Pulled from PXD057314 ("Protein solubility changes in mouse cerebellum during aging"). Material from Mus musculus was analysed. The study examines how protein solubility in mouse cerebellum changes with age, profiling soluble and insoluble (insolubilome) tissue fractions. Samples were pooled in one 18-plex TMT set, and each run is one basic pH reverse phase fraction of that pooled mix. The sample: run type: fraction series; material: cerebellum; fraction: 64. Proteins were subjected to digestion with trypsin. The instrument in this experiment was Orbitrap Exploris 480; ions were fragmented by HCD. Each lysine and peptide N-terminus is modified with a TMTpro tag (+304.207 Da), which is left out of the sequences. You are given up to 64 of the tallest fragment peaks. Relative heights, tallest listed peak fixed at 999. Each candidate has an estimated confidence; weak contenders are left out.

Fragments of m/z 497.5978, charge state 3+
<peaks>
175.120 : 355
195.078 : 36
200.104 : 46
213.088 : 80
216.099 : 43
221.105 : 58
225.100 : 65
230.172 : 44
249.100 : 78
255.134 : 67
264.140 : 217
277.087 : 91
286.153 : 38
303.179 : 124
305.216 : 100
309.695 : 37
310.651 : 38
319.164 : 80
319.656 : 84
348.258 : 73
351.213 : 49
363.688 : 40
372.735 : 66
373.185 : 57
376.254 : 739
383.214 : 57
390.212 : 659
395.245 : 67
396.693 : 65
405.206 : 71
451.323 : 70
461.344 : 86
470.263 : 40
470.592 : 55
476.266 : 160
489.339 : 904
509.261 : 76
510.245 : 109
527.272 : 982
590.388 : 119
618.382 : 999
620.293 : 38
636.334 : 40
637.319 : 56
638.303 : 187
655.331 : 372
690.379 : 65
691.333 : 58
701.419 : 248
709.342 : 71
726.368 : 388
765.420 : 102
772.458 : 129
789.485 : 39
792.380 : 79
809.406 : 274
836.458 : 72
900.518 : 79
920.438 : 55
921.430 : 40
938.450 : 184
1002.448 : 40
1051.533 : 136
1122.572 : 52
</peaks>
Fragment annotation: y1 = 175.120; y2 = 303.179; y3 = 390.212; y4 = 527.272; y4++ = 264.140; y5 = 655.331; y6 = 726.368; y6++ = 363.688; y8 = 1002.448; b1 = 376.254; b2 = 489.339; b3 = 618.382; b4 = 765.420; b5 = 836.458; y2-NH3 = 286.153; y3-NH3 = 373.185; y4-H2O = 509.261; y4-NH3 = 510.245; y4-H2O++ = 255.134; y5-H2O = 637.319; y5-NH3 = 638.303; y5-H2O++ = 319.164; y5-NH3++ = 319.656; y6-NH3 = 709.342; y7-CH4SO = 809.406; y8-CH4SO = 938.450; y9-CH4SO = 1051.533; b4-CH4SO = 701.419; b5-CH4SO = 772.458; b6-CH4SO = 900.518; a1 = 348.258; a2 = 461.344; a3 = 590.388; precursor-CH4SO+++ = 476.266; int AQ = 200.104; int SQ = 216.099; int HS = 225.100; int EM[Oxidation] = 277.087; intact tag = 305.216
Peptide call: ALEM[Oxidation]AQHSQR (confident, 99%)
Modifications: oxidation on M4
Theoretical neutral mass: 1489.7632 Da
Explained intensity: 86%
Cleavages seen: 9 of 9
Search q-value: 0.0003
Organism: Mus musculus
Residues whose order the peaks leave open: none